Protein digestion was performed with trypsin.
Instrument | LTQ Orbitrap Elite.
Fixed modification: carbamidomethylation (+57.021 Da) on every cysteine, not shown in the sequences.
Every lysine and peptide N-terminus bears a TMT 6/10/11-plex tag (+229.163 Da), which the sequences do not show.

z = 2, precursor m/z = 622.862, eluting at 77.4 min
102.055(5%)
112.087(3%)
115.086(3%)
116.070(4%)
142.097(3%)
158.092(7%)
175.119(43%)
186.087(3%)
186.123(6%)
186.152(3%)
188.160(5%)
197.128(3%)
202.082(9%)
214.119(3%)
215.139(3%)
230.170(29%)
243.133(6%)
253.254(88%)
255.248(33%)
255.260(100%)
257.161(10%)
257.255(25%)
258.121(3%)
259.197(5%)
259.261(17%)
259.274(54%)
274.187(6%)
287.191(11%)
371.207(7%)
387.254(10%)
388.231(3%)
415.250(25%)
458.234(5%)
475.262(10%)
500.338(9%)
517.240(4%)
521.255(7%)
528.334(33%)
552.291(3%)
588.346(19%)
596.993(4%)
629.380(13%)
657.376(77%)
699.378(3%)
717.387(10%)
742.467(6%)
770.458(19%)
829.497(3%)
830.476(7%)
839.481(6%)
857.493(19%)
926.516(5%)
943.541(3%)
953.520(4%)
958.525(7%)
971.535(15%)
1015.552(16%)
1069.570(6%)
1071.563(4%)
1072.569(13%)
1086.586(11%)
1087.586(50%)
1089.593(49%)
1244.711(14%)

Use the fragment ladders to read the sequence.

The precursor sits at m/z 622.862 with charge 2+, so the neutral mass is 1243.709 Da.

Here is the y series, read from the C-terminus and starting from water plus a proton (19.018):
y1 175.119: +156.101 = R
y2 274.187: +99.068 = V
y3 388.231: +114.044 = N
y4 475.262: +87.031 = S
y5 588.346: +113.084 = L/I
y6 717.387: +129.041 = E
y7 830.476: +113.089 = L/I
y8 958.525: +128.049 = Q
Step from the last y ion to MH+: 286.19 = G with the terminal +229.16

b series, read from the N-terminus, starting from a proton (1.007):
b1 287.191: +286.184 = G with the terminal +229.16
b2 415.250: +128.059 = Q
b3 528.334: +113.084 = L/I
b4 657.376: +129.042 = E
b5 770.458: +113.082 = L/I
b6 857.493: +87.035 = S
b7 971.535: +114.042 = N
The gap from the last b ion to the whole peptide (MH+, less water) is 255.17, which corresponds to perhaps R + V (order unknown)

So the match is GQLEISNVR, and its mass works out to 1243.709 Da. These steps cannot tell L from I.

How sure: very high, 99%
Fragment ions: 657.376 b4+, 175.119 y1+, 528.334 b3+, 230.170 cleaved tag, 415.250 b2+, 588.346 y5+, 857.493 b6+, 770.458 b5+, 971.535 b7+, 1244.711 p+, 629.380 a4+, 287.191 b1+, 475.262 y4+, 257.161 y2-NH3+, 387.254 a2+, 717.387 y6+, 500.338 a3+, 830.476 y7+, 158.092 y1-NH3+, 371.207 y3-NH3+, 958.525 y8+, 274.187 y2+, 839.481 b6-H2O+, 742.467 a5+, 259.197 a1+, 458.234 y4-NH3+, 102.055 immonium E, 953.520 b7-H2O+, 112.087 immonium R-NH3, 699.378 y6-H2O+, 943.541 a7+, 829.497 a6+, 388.231 y3+